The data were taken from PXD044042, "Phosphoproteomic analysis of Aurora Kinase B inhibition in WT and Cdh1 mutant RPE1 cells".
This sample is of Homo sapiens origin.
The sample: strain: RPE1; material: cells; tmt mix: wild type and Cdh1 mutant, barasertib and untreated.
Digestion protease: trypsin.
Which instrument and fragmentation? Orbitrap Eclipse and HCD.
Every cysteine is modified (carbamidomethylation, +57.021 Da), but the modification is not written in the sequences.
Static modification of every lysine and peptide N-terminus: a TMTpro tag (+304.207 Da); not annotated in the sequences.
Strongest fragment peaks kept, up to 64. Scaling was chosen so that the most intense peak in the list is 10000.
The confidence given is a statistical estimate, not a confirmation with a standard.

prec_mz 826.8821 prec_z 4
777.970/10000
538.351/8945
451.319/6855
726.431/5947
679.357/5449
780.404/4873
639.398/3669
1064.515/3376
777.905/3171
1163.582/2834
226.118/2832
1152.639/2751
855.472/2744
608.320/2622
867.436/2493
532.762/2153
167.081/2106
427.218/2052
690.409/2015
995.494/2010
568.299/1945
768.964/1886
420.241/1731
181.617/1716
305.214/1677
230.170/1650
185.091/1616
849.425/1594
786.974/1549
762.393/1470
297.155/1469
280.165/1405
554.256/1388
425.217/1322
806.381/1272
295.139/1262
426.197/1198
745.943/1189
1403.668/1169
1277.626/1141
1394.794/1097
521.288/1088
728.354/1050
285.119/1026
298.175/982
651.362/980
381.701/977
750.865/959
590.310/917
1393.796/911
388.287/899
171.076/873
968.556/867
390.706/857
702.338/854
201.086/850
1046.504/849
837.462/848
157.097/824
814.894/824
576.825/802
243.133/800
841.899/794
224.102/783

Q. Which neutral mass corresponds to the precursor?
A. Result 3303.499 Da; calc: (m/z − 1.00728) × 4.

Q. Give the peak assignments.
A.
  451.32 y1+ +K
  538.35 y2+ +S
  639.40 y3+ +T
  726.43 y4+ +S
  855.47 y5+ +E
  968.56 y6+ +L
  1152.64 y8+ +PS
  576.83 y8++
  420.24 b1+ +D
  521.29 b2+ +T
  608.32 b3+ +S
  679.36 b4+ +A
  780.40 b5+ +T
  867.44 b6+ +S
  995.49 b7+ +Q
  837.46 y5-H2O+
  590.31 b3-H2O+
  762.39 b5-H2O+
  849.43 b6-H2O+
  1064.52 b8-H3PO4+
  1163.58 b9-H3PO4+
  1277.63 b10-H3PO4+
  651.36 a4+
  157.10 int. PS-CO
  167.08 int. PS-H2O
  185.09 int. PS
  201.09 int. AE
  226.12 int. PQ
  243.13 int. LE
  280.17 int. PSL-H2O
  297.16 int. PQA
  298.18 int. PSL
  426.20 int. PQAE
  427.22 int. PSLE
  554.26 int. PQAEQ
  305.21 intact tag

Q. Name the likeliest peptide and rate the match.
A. DTSATSQS[Phospho]VNGS[Phospho]PQAEQPSLESTSK [98%]

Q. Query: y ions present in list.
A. y1, y2, y3, y4, y5, y6 and y8.